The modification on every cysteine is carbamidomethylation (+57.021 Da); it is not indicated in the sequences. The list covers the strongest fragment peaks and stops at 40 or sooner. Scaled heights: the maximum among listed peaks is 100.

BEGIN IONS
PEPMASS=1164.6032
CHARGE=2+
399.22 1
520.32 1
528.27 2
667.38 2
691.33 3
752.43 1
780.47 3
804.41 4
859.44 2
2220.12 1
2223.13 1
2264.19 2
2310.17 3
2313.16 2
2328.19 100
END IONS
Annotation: 520.32 y4+, 667.38 y5+ +F, 780.47 y6+ +L, 399.22 b4+, 528.27 b5+ +E, 691.33 b6+ +Y, 804.41 b7+ +I, 2328.19 parent+
Possible sequences:
1. TPTVEYICTQQNILFM(ox)LLK: fairly high
Molecular formula: C105H170N24O31S2
Calculated monoisotopic mass: 2327.1905 Da
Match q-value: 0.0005
Taxon: Mus musculus
Measured neutral mass: 2327.192 Da
Order not shown by the fragments: T1-V4, C8-I13, M16-K19

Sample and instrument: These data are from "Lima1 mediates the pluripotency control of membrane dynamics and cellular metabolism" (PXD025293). Derived from Mus musculus. The sample: treatment: proximity-dependent biotinylation of Lima1 interactors; extract: anti-biotin antibody enrichment of biotinylated peptides. enzyme=trypsin. MS instrument: timsTOF Pro. Charge deconvolution was applied to those fragments whose charge was readable.